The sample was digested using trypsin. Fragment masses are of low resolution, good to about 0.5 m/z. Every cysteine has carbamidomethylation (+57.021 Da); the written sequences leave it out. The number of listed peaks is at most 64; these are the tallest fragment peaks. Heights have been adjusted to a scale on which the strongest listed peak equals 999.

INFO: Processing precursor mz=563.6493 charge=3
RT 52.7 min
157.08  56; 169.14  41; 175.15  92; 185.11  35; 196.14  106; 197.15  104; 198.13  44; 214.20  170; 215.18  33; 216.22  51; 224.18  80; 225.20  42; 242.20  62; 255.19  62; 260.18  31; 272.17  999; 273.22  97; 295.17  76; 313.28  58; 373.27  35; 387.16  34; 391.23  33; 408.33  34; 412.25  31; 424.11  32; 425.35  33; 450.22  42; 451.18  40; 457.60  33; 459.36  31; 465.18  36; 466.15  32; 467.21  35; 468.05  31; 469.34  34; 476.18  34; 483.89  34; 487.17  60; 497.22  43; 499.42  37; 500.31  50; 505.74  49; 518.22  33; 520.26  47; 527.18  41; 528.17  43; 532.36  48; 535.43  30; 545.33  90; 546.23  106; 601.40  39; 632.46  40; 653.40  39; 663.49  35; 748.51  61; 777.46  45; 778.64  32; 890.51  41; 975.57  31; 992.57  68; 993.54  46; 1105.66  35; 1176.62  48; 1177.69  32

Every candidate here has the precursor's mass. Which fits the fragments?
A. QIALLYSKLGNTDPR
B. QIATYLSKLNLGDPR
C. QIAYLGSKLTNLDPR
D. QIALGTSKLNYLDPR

Choice D (QIALGTSKLNYLDPR). Series b and y, matched ions: 9 for A, 7 for B, 7 for C and 11 for D.

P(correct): 99%
Interpreted peaks: 175.15 -> y1; 272.17 -> y2; 387.16 -> y3; 500.31 -> y4; 663.49 -> y5; 777.46 -> y6; 890.51 -> y7; 1105.66 -> y9; 632.46 -> y11^2; 242.20 -> b2; 313.28 -> b3; 255.19 -> y2-NH3; 224.18 -> b2-H2O; 295.17 -> b3-H2O; 408.33 -> b4-H2O; 653.40 -> b7-H2O; 214.20 -> a2